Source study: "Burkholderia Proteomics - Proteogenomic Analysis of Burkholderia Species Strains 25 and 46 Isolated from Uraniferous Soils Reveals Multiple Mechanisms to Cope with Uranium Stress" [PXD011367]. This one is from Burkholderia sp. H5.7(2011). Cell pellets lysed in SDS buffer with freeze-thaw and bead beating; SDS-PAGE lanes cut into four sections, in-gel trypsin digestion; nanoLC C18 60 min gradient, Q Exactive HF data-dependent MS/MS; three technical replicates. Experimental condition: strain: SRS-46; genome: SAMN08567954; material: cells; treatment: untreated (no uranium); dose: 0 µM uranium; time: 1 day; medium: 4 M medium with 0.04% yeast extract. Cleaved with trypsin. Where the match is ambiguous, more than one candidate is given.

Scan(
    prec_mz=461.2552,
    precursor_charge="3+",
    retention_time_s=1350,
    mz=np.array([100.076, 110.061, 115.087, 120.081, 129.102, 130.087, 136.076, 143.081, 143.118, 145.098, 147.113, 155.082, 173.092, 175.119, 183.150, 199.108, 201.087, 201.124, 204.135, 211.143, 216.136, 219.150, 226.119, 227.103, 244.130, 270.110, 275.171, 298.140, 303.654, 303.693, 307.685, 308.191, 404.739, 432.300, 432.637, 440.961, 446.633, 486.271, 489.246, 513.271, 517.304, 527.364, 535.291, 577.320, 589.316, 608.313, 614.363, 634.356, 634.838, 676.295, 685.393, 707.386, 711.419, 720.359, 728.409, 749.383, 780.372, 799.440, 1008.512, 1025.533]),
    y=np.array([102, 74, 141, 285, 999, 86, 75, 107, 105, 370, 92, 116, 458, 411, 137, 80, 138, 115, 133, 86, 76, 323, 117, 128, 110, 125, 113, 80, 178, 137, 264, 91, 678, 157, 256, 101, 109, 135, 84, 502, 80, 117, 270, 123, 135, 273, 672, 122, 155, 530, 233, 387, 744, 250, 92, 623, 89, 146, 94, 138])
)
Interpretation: IDKPEANPDRVK (confidence 99%)
PTMs: none
Chemical formula: C59H100N18O20
Mass error: +5.5 ppm
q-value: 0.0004
Neutral mass: 1380.744 Da
Stretches of unproven order: P4-E5, D9-V11
Interpreted peaks:
129.102	y1-H2O+
130.087	y1-NH3+
147.113	y1+
201.124	a2+
307.685	y5++
513.271	y9++
517.304	y4+
577.320	y10++
614.363	y5+
634.838	y11++
728.409	y6+
799.440	y7+
1008.512	y9-NH3+
1025.533	y9+